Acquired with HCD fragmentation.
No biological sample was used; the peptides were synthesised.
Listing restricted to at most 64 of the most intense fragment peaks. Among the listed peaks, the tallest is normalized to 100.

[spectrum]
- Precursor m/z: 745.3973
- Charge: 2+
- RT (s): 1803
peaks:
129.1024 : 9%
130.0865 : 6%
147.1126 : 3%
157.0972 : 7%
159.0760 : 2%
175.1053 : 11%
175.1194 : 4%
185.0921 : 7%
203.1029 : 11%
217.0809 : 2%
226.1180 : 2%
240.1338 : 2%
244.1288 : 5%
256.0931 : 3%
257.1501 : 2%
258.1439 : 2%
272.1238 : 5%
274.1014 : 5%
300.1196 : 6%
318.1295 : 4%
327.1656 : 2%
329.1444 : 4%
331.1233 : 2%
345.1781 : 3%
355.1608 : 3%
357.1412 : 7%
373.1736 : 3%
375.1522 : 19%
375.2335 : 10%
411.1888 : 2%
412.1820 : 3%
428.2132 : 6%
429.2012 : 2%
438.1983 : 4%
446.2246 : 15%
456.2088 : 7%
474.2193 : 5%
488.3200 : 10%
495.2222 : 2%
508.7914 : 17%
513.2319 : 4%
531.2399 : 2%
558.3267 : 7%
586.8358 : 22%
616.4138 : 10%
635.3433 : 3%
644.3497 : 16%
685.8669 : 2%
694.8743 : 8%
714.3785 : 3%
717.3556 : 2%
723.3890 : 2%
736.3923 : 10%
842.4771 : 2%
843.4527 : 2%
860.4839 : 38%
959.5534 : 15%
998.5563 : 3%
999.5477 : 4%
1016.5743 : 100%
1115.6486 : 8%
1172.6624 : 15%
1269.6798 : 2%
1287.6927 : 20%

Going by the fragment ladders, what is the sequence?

The precursor m/z of 745.3973 at charge 2+ translates to a neutral mass of 1488.780 Da.

y series, reading in from the C-terminus, initial value water plus a proton (19.018):
y1 175.1194: +156.1016 = R
y3 375.2335: +200.1141 = perhaps L/I + S, or T + V (order unknown)
y4 488.3200: +113.0865 = L/I
y5 616.4138: +128.0938 = K
y7 860.4839: +244.0701 = perhaps D + E, or M(+15.99) + P (order unknown)
y8 959.5534: +99.0695 = V
y9 1016.5743: +57.0209 = G
y10 1115.6486: +99.0743 = V
y11 1172.6624: +57.0138 = G
y12 1287.6927: +115.0303 = D
The gap from the last y ion to the whole peptide (MH+) is 202.09, which corresponds to perhaps A + M, or T + T (order unknown)

With a proton (1.007) as the starting point, the b ladder from the N-terminus reads:
b2 203.1029: +202.0956 = perhaps A + M, or T + T (order unknown)
b3 318.1295: +115.0266 = D
b4 375.1522: +57.0227 = G
b5 474.2193: +99.0671 = V
b6 531.2399: +57.0206 = G

Reading, N- to C-terminus: <gap 202.0956>DGVGV<gap 244.0701>KL<gap 200.1141>R (unresolved stretches are given as masses). Leu and Ile weigh the same, so both are written L.

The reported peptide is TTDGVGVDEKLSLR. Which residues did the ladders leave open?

TT weighs 202.095, for the gap of 202.0956.
DE weighs 244.070, for the gap of 244.0701.
SL weighs 200.116, for the gap of 200.1141.
Whole peptide: calculated 1488.778 Da, measured 1488.780.

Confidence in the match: 99%
Marked peaks: 175.1194 is y1, 375.2335 is y3, 488.3200 is y4, 616.4138 is y5, 860.4839 is y7, 959.5534 is y8, 1016.5743 is y9, 508.7914 is y9 2+, 1115.6486 is y10, 558.3267 is y10 2+, 1172.6624 is y11, 586.8358 is y11 2+, 1287.6927 is y12, 644.3497 is y12 2+, 694.8743 is y13 2+, 203.1029 is b2, 318.1295 is b3, 375.1522 is b4, 474.2193 is b5, 531.2399 is b6, 842.4771 is y7-H2O, 843.4527 is y7-NH3, 998.5563 is y9-H2O, 999.5477 is y9-NH3, 1269.6798 is y12-H2O, 635.3433 is y12-H2O 2+, 685.8669 is y13-H2O 2+, 185.0921 is b2-H2O, 300.1196 is b3-H2O, 357.1412 is b4-H2O, 456.2088 is b5-H2O, 513.2319 is b6-H2O, 175.1053 is a2, 446.2246 is a5, 736.3923 is p-H2O 2+, 129.1024 is internal GV-CO, 157.0972 is internal GV, 217.0809 is internal TD, 240.1338 is internal EK-H2O, 256.0931 is internal TDG-H2O, 258.1439 is internal EK, 272.1238 is internal DGV, 274.1014 is internal TDG, 329.1444 is internal DGVG, 355.1608 is internal DEK-H2O, 373.1736 is internal DEK